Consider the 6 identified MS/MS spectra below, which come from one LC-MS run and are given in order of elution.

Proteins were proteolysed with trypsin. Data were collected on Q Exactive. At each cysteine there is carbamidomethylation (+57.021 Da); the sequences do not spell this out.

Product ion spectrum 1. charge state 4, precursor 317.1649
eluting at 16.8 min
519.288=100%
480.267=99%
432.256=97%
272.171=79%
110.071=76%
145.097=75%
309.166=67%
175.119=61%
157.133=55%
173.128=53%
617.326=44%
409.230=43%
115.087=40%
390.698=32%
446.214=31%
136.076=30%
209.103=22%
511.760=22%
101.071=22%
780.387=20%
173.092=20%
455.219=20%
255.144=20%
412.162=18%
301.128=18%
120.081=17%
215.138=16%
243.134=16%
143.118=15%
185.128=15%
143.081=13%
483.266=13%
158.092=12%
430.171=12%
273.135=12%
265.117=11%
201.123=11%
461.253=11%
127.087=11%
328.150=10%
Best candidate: TAALEYHAHPR (very strong)
Chemical formula: C56H84N18O16
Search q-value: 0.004
Marked peaks: 480.267 [y4], 272.171 [y2], 110.071 [imm. H], 145.097 [a2], 309.166 [y5++], 175.119 [y1], 157.133 [internal AL-CO], 617.326 [y5], 409.230 [y3], 115.087 [internal AA-CO], 390.698 [y6++], 446.214 [y7-H2O++], 136.076 [imm. Y], 209.103 [internal HA], 511.760 [y8++], 780.387 [y6], 173.092 [b2], 455.219 [y7++], 255.144 [y2-NH3], 412.162 [internal EYH-H2O], 301.128 [internal YH], 215.138 [internal LE-CO], 243.134 [internal LE], 185.128 [internal AL], 143.081 [internal AA], 158.092 [y1-NH3], 430.171 [internal EYH], 273.135 [internal YH-CO]

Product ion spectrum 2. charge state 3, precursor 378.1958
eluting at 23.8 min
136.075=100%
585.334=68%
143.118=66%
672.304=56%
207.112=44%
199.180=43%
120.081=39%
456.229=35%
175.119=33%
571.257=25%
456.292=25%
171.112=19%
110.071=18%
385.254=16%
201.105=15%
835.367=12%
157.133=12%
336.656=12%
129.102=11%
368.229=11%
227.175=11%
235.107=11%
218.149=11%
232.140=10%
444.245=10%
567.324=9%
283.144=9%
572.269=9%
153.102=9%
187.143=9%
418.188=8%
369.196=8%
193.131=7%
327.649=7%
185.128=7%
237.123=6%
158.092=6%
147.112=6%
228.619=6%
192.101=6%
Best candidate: LLAYTDSHGR (very strong)
Chemical formula: C49H77N15O16
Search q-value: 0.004
Marked peaks: 136.075 [imm. Y], 672.304 [y6], 207.112 [internal AY-CO], 199.180 [a2], 456.229 [y4], 175.119 [y1], 571.257 [y5], 110.071 [imm. H], 835.367 [y7], 157.133 [internal LA-CO], 336.656 [y6++], 227.175 [b2], 235.107 [internal AY], 232.140 [y2], 418.188 [y7++], 369.196 [y3], 327.649 [y6-H2O++], 185.128 [internal LA], 158.092 [y1-NH3], 228.619 [y4++]

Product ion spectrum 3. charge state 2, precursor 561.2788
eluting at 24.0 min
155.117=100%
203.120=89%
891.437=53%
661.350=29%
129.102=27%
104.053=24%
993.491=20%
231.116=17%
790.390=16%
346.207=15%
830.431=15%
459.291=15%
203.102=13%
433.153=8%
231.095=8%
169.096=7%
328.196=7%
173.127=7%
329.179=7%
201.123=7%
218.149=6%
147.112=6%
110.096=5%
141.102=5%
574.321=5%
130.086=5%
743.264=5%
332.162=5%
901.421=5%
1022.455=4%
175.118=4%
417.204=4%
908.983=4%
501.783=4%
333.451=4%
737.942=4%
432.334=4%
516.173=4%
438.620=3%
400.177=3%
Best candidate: VMTESDIQAK (very strong)
Chemical formula: C46H80N12O18S
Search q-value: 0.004
Marked peaks: 203.120 [a2], 891.437 [y8], 661.350 [y6], 129.102 [y1-H2O], 104.053 [imm. M], 231.116 [b2], 790.390 [y7], 346.207 [y3], 459.291 [y4], 203.102 [internal TE-CO], 433.153 [internal TESD], 231.095 [internal TE], 328.196 [y3-H2O], 329.179 [y3-NH3], 201.123 [y2-NH3], 218.149 [y2], 147.112 [y1], 574.321 [y5], 130.086 [y1-NH3], 332.162 [b3]

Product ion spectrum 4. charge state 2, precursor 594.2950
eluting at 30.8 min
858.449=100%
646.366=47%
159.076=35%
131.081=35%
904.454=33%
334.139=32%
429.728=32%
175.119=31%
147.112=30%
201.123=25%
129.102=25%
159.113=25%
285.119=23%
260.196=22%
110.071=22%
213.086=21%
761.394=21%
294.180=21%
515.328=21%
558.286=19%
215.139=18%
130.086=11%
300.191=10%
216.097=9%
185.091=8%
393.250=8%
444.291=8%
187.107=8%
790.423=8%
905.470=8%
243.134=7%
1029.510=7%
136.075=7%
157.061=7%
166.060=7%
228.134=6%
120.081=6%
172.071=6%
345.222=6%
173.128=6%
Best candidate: SAGNPDMAVAVR (very strong)
Chemical formula: C48H82N16O17S
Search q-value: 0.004
Marked peaks: 858.449 [y8], 646.366 [y6], 159.076 [b2], 131.081 [a2], 429.728 [y8++], 175.119 [y1], 213.086 [internal PD], 761.394 [y7], 515.328 [y5], 216.097 [b3], 185.091 [internal PD-CO], 444.291 [y4], 1029.510 [y10], 172.071 [internal GN], 345.222 [y3]

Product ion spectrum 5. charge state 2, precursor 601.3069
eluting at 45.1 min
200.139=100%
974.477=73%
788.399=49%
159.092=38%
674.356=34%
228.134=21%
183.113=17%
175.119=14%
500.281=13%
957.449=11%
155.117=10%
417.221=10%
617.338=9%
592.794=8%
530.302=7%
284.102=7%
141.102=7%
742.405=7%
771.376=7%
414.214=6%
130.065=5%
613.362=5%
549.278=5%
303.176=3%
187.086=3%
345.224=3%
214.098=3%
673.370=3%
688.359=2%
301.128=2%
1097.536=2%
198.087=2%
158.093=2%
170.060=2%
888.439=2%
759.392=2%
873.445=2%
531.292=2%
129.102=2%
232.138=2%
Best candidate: NIWNGSINAGR (very strong)
Chemical formula: C51H80N18O16
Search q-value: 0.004
Protein: Trialysin 2 (A0A1B4X9A5)
Marked peaks: 200.139 [a2], 974.477 [y9], 788.399 [y8], 159.092 [imm. W], 674.356 [y7], 228.134 [b2], 175.119 [y1], 957.449 [y9-NH3], 417.221 [y4], 617.338 [y6], 592.794 [p-NH3++], 530.302 [y5], 771.376 [y8-NH3], 414.214 [b3], 303.176 [y3], 301.128 [internal WN], 158.093 [y1-NH3], 232.138 [y2]

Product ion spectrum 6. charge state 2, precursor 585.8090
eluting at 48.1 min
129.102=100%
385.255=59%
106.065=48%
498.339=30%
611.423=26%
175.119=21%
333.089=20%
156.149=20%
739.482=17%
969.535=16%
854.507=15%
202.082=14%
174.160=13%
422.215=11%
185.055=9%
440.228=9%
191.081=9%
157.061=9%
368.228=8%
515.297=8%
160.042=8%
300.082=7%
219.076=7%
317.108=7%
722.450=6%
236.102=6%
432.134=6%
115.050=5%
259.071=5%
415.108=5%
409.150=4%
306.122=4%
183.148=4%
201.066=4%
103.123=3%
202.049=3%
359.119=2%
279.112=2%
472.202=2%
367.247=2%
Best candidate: SNDDQLLPIR (very strong)
Chemical formula: C49H83N15O18
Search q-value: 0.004
Marked peaks: 385.255 [y3], 498.339 [y4], 611.423 [y5], 175.119 [y1], 739.482 [y6], 969.535 [y8], 854.507 [y7], 202.082 [b2], 185.055 [b2-NH3], 368.228 [y3-NH3], 300.082 [b3-NH3], 317.108 [b3], 722.450 [y6-NH3], 432.134 [b4], 415.108 [b4-NH3], 359.119 [internal DDQ], 472.202 [internal DDQL], 367.247 [y3-H2O]